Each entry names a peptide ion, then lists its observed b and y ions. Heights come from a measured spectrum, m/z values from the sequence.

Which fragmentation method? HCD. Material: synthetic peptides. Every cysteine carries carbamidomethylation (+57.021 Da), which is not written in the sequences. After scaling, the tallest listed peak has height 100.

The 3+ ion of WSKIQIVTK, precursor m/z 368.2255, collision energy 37
147.113	68	y1
248.160	100	y2
258.152	3	b4(2+)
274.119	3	b2
347.229	42	y3
460.313	21	y4
515.298	3	b4
588.372	13	y5
701.456	18	y6

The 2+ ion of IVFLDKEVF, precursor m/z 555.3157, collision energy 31
166.086	68	y1
213.160	100	b2
265.155	6	y2
360.228	20	b3
394.197	2	y3
423.242	1	b7(2+)
449.239	2	y7(2+)
473.312	3	b4
522.292	19	y4
588.339	6	b5
637.319	39	y5
716.434	4	b6
750.403	29	y6
845.477	30	b7
897.472	66	y7
944.545	10	b8
996.540	8	y8

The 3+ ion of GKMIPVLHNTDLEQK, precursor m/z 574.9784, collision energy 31
147.113	7	y1
186.124	32	b2
259.153	1	y4(2+)
275.171	8	y2
317.164	13	b3
404.214	2	y3
430.248	12	b4
438.760	2	b8(2+)
492.741	10	y8(2+)
517.298	7	y4
549.283	8	y9(2+)
598.817	3	y10(2+)
603.819	3	b11(2+)
626.369	4	b6
632.325	2	y5
647.344	100	y11(2+)
660.361	2	b12(2+)
703.886	21	y12(2+)
724.882	2	b13(2+)
733.373	7	y6
739.453	4	b7
769.406	18	y13(2+)
847.416	16	y7
984.474	15	y8
1097.559	8	y9
1196.627	2	y10
1293.680	8	y11

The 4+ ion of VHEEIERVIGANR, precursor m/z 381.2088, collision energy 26
175.119	12	y1
180.603	2	y3(2+)
209.114	2	y4(2+)
237.135	32	b2
248.114	1	b4(2+)
289.162	34	y2
298.487	3	b7(3+)
305.510	1	y8(3+)
360.199	16	y3
366.177	18	b3
393.241	21	y7(2+)
417.220	78	y4
447.227	73	b7(2+)
457.762	100	y8(2+)
474.920	8	y12(3+)
495.220	35	b4
496.762	40	b8(2+)
514.304	10	y9(2+)
530.305	5	y5
553.304	3	b9(2+)
581.814	13	b10(2+)
608.304	4	b5
629.373	2	y6
893.448	4	b7

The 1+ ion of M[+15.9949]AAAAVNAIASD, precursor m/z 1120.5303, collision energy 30
219.080	32	b2
290.117	40	b3
361.154	63	b4
432.191	100	b5
531.260	59	b6
645.302	29	b7
716.340	76	b8
829.424	16	b9

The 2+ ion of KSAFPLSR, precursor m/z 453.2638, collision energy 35
175.119	16	y1
216.134	4	b2
236.648	3	y4(2+)
262.151	3	y2
287.171	2	b3
375.235	3	y3
389.216	2	y7(2+)
434.240	2	b4
472.288	57	y4
619.356	20	y5
690.393	43	y6
777.425	100	y7

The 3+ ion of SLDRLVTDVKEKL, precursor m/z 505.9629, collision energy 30
132.102	15	y1
201.123	16	b2
236.629	4	b4(2+)
259.171	5	y4(2+)
260.197	11	y2
293.171	6	b5(2+)
308.705	100	y5(2+)
316.150	4	b3
342.706	5	b6(2+)
366.219	5	y6(2+)
389.239	17	y3
393.229	7	b7(2+)
416.742	16	y7(2+)
450.743	7	b8(2+)
466.277	2	y8(2+)
472.251	15	b4
517.334	35	y4
564.325	1	b10(2+)
585.336	47	b5
600.869	7	y10(2+)
616.403	18	y5
628.846	12	b11(2+)
658.383	68	y11(2+)
684.404	34	b6
692.893	21	b12(2+)
714.925	10	y12(2+)
731.430	21	y6
785.452	4	b7
832.477	30	y7
900.479	75	b8
999.547	10	b9
1127.642	4	b10

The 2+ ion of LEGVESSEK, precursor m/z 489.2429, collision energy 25
243.134	41	b2
300.155	4	b3
363.187	1	y3
399.224	2	b4
432.701	1	y8(2+)
450.219	6	y4
579.262	14	y5
678.330	4	y6
735.352	100	y7
864.395	23	y8

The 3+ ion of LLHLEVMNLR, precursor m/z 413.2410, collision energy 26
175.119	14	y1
227.175	20	b2
267.147	8	y4(2+)
288.203	19	y2
303.684	9	b5(2+)
316.681	1	y5(2+)
353.218	1	b6(2+)
364.234	28	b3
402.246	100	y3
477.318	10	b4
506.274	12	y8(2+)
533.286	74	y4
562.816	13	y9(2+)
606.361	58	b5
632.355	18	y5
705.429	42	b6
761.397	8	y6
836.470	3	b7
874.482	14	y7

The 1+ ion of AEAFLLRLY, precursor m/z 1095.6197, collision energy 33
182.081	4	y1
201.087	12	b2
272.124	42	b3
295.165	6	y2
419.193	45	b4
451.266	13	y3
532.277	46	b5
564.350	11	y4
645.361	15	b6
677.434	6	y5
801.462	81	b7
824.503	4	y6
895.540	100	y7
914.546	22	b8

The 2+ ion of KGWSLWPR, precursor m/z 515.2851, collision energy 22
175.119	4	y1
186.124	7	b2
272.172	15	y2
372.203	7	b3
422.727	2	y6(2+)
458.251	14	y3
571.335	9	y4
572.319	7	b5
658.367	21	y5
758.398	12	b6
844.446	23	y6
901.468	100	y7